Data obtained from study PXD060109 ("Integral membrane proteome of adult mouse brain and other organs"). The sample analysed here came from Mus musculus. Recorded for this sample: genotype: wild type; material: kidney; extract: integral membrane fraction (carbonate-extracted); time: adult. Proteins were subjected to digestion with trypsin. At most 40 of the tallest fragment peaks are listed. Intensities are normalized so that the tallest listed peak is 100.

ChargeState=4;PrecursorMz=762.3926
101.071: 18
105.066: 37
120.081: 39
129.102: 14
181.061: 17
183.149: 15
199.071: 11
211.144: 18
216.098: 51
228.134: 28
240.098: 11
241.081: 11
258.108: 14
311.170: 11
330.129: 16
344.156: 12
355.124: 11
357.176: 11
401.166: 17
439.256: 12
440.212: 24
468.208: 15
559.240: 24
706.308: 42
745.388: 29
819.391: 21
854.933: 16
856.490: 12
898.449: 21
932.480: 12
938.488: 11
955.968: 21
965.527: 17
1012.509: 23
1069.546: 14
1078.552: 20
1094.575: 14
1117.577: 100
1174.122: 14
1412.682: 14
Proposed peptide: SQQEGGILPLLDSPAKGFFELLFSHC[Carbamidomethyl]R
Conf.: 99%
Not ruled out: -
Modified residues: carbamidomethylation on C26; Chemical formula: C138H212N36O40S; Bonds covered: 13 of 26; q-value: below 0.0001; Species: Mus musculus; Measured neutral mass: 3045.541 Da; Residues the ladder does not order: S1-Q2, E4-I7, P9-L10, P14-K16, G17-E20, S24-R27
Assignments:
1117.58: y19 2+
216.10: b2
706.31: y5
120.08: immonium F
745.39: y19 3+
228.13: internal-GGI
559.24: y4
1012.51: y17 2+
898.45: y15 2+
819.39: y6
955.97: y16 2+
211.14: internal-LP
101.07: immonium Q
854.93: y14 2+
183.15: internal-LP-CO
258.11: internal-QE
1174.12: y20 2+
1412.68: y11
439.26: internal-PLLD
932.48: y7
344.16: b3
199.07: b2-NH3
240.10: internal-QE-H2O
357.18: internal-EGGI